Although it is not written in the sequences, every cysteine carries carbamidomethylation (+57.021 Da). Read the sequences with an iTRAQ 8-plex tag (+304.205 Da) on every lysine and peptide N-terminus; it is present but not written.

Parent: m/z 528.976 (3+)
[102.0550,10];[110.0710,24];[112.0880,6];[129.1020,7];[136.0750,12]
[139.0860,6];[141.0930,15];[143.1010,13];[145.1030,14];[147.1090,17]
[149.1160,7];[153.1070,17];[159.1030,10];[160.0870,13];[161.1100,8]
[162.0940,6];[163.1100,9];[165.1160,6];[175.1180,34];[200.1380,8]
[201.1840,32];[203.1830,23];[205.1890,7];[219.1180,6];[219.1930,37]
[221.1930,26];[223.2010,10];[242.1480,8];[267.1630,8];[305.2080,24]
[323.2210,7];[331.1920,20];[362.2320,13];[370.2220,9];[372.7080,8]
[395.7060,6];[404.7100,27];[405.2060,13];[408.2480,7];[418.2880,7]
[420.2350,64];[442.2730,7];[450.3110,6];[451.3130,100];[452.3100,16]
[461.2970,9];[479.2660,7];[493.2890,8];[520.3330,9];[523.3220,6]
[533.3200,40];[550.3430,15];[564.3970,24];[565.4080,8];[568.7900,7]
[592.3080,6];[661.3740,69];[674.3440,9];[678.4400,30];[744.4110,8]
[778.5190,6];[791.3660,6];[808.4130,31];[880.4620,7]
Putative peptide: DLQM(ox)VNIK (confidence 99%)
Formula: C55[13C]14H121N17[15N]2O20S
Theoretical neutral mass: 1583.9166 Da
Bonds covered: 7 of 7
Precursor neutral mass: 1583.906 Da
Residues the ladder does not order: none
Assignments: y1 = 451.3130, b3 = 661.3740, b1 = 420.2350, b2 = 533.3200, b4 = 808.4130, y3 = 678.4400, y2 = 564.3970, intact tag = 305.2080, b4-CH4SO = 744.4110

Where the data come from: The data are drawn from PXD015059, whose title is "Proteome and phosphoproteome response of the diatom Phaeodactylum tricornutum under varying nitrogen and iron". The sample was prepared from Phaeodactylum tricornutum. Sample details: material: cells. Protein cleavage by trypsin. The peptides were measured on LTQ Orbitrap Velos.